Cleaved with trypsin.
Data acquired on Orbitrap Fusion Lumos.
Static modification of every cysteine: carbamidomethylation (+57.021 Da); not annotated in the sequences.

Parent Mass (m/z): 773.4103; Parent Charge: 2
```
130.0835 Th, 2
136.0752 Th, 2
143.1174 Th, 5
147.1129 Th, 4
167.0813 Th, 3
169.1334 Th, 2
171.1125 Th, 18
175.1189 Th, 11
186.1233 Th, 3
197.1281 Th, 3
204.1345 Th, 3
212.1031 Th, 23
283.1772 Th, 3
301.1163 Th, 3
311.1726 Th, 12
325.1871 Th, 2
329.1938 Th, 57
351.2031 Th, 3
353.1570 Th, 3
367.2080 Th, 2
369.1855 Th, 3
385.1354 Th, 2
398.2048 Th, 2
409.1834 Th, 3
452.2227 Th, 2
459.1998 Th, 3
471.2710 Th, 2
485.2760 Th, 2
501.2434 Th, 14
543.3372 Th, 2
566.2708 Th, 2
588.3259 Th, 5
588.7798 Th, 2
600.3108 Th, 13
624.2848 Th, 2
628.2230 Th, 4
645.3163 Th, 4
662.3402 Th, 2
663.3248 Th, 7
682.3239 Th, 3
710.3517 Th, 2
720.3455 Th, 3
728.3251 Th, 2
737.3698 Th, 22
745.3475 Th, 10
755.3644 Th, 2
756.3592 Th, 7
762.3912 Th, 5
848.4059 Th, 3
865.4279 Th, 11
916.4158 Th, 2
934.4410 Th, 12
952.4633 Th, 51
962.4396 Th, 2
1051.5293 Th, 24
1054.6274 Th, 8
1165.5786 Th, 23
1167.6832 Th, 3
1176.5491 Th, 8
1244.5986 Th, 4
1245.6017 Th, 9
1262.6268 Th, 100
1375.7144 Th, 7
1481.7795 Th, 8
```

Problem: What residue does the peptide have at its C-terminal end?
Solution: Arginine, R.

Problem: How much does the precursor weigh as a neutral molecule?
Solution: It is 1544.806 Da, since (m/z − 1.00728) × 2 gives that value.

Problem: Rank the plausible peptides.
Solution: VALPNVSQHVGDGPR (confidence 99%)

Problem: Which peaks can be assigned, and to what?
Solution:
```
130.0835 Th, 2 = ?
136.0752 Th, 2 = ?
143.1174 Th, 5 = a(2)
147.1129 Th, 4 = ?
167.0813 Th, 3 = ?
169.1334 Th, 2 = ?
171.1125 Th, 18 = b(2)
175.1189 Th, 11 = y(1)
186.1233 Th, 3 = ?
197.1281 Th, 3 = ?
204.1345 Th, 3 = ?
212.1031 Th, 23 = int PN
283.1772 Th, 3 = ?
301.1163 Th, 3 = ?
311.1726 Th, 12 = int PNV
325.1871 Th, 2 = int LPN
329.1938 Th, 57 = y(3)
351.2031 Th, 3 = ?
353.1570 Th, 3 = int SQH
367.2080 Th, 2 = ?
369.1855 Th, 3 = y(7)++
385.1354 Th, 2 = ?
398.2048 Th, 2 = int PNVS
409.1834 Th, 3 = int HVGD
452.2227 Th, 2 = int VSQH
459.1998 Th, 3 = ?
471.2710 Th, 2 = ?
485.2760 Th, 2 = ?
501.2434 Th, 14 = y(5)
543.3372 Th, 2 = ?
566.2708 Th, 2 = ?
588.3259 Th, 5 = ?
588.7798 Th, 2 = ?
600.3108 Th, 13 = y(6)
624.2848 Th, 2 = ?
628.2230 Th, 4 = ?
645.3163 Th, 4 = ?
662.3402 Th, 2 = ?
663.3248 Th, 7 = int PNVSQH
682.3239 Th, 3 = ?
710.3517 Th, 2 = ?
720.3455 Th, 3 = y(7)-NH3
728.3251 Th, 2 = ?
737.3698 Th, 22 = y(7)
745.3475 Th, 10 = ?
755.3644 Th, 2 = ?
756.3592 Th, 7 = ?
762.3912 Th, 5 = ?
848.4059 Th, 3 = y(8)-NH3
865.4279 Th, 11 = y(8)
916.4158 Th, 2 = ?
934.4410 Th, 12 = y(9)-H2O
952.4633 Th, 51 = y(9)
962.4396 Th, 2 = ?
1051.5293 Th, 24 = y(10)
1054.6274 Th, 8 = ?
1165.5786 Th, 23 = y(11)
1167.6832 Th, 3 = ?
1176.5491 Th, 8 = ?
1244.5986 Th, 4 = ?
1245.6017 Th, 9 = y(12)-NH3
1262.6268 Th, 100 = y(12)
1375.7144 Th, 7 = y(13)
1481.7795 Th, 8 = ?
```